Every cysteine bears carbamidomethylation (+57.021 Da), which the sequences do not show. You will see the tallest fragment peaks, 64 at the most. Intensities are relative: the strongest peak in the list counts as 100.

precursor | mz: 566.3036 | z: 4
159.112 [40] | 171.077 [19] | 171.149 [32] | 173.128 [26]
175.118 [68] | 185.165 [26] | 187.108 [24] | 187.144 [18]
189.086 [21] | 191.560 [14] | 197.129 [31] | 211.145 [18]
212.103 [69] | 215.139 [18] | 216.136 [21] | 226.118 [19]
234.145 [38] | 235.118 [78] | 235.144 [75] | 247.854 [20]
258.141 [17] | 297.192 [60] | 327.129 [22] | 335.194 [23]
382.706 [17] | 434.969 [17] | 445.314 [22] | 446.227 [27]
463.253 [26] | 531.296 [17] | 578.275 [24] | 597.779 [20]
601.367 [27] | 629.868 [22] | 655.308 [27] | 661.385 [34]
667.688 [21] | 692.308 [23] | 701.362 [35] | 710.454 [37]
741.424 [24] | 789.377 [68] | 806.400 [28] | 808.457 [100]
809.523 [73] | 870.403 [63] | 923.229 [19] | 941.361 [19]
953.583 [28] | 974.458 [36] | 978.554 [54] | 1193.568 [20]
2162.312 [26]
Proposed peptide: GSVVRLEVIPHTNAPNDQTSK
How sure: 0.90
Modifications: none | Share of listed intensity explained: 24% | Bond coverage: 9 of 20 | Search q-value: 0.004 | Precursor neutral mass: 2261.185 Da | Order taken from the database: G1-E7, V8-I9, P10-T12, N13-A14, S20-K21
Peak labels:
216.136  a3
226.118  b3-H2O
234.145  y2
327.129  internal-PND
335.194  y3
446.227  y4-NH3
463.253  y4
578.275  y5
597.779  y11-H2O++
655.308  y12++
692.308  y6
741.424  b7
789.377  y7
953.583  b9
974.458  y9

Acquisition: Proteins were subjected to digestion with trypsin. Measured on Q Exactive (HCD).